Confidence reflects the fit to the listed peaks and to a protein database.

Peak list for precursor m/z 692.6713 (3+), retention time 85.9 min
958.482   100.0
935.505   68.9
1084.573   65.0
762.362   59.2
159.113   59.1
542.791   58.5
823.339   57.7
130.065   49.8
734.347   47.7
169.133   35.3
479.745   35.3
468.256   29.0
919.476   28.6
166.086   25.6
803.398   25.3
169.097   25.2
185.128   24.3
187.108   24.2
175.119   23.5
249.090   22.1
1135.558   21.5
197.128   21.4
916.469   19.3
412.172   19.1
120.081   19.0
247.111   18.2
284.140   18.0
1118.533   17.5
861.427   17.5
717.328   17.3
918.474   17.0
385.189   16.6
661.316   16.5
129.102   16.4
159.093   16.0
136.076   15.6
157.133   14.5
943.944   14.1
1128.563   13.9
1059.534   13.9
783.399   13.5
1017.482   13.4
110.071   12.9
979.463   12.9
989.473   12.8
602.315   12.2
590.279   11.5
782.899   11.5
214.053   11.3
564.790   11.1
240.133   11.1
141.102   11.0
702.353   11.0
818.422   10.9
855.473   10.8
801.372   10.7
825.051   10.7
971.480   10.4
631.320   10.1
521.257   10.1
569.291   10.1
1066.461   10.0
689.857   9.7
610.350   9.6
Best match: DKNYNVPWTPVTADNVDK
Probability correct: 90%
Alternatives: none
Calculated mass: 2074.9960 Da; Backbone bonds with an ion: 7 of 17; Observed mass: 2074.992 Da; Residues the ladder does not order: D1-V6, P7-W8, D14-K18
Marked peaks:
958.482   100.0 <y9>
935.505   68.9 <n/a>
1084.573   65.0 <n/a>
762.362   59.2 <y7>
159.113   59.1 <n/a>
542.791   58.5 <n/a>
823.339   57.7 <n/a>
130.065   49.8 <n/a>
734.347   47.7 <b6>
169.133   35.3 <n/a>
479.745   35.3 <y9²⁺>
468.256   29.0 <n/a>
919.476   28.6 <n/a>
166.086   25.6 <n/a>
803.398   25.3 <n/a>
169.097   25.2 <n/a>
185.128   24.3 <n/a>
187.108   24.2 <n/a>
175.119   23.5 <n/a>
249.090   22.1 <n/a>
1135.558   21.5 <n/a>
197.128   21.4 <n/a>
916.469   19.3 <n/a>
412.172   19.1 <n/a>
120.081   19.0 <n/a>
247.111   18.2 <n/a>
284.140   18.0 <n/a>
1118.533   17.5 <b9>
861.427   17.5 <y8>
717.328   17.3 <b6-NH3>
918.474   17.0 <n/a>
385.189   16.6 <int(PWT)>
661.316   16.5 <y6>
129.102   16.4 <y1-H2O>
159.093   16.0 <immonium W>
136.076   15.6 <immonium Y>
157.133   14.5 <n/a>
943.944   14.1 <n/a>
1128.563   13.9 <n/a>
1059.534   13.9 <y10>
783.399   13.5 <n/a>
1017.482   13.4 <b8>
110.071   12.9 <n/a>
979.463   12.9 <n/a>
989.473   12.8 <n/a>
602.315   12.2 <n/a>
590.279   11.5 <y5>
782.899   11.5 <n/a>
214.053   11.3 <n/a>
564.790   11.1 <n/a>
240.133   11.1 <n/a>
141.102   11.0 <n/a>
702.353   11.0 <n/a>
818.422   10.9 <n/a>
855.473   10.8 <n/a>
801.372   10.7 <n/a>
825.051   10.7 <n/a>
971.480   10.4 <n/a>
631.320   10.1 <n/a>
521.257   10.1 <y10-H2O²⁺>
569.291   10.1 <n/a>
1066.461   10.0 <n/a>
689.857   9.7 <n/a>
610.350   9.6 <n/a>
Likely also present: TSIPALTADIGGNR, charge 2, m/z 693.37; its peaks: y1 175.119, y6 631.320, y7 702.353, y8 803.398, y11 1084.573

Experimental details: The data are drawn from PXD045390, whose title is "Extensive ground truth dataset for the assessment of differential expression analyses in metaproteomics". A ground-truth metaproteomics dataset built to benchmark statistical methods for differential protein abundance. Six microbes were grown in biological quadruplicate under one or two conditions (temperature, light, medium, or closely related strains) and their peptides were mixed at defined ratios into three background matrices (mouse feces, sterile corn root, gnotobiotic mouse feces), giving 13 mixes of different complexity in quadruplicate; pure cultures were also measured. The proteins were cleaved with trypsin. Instrument: Orbitrap Exploris 480 (fragmentation by HCD).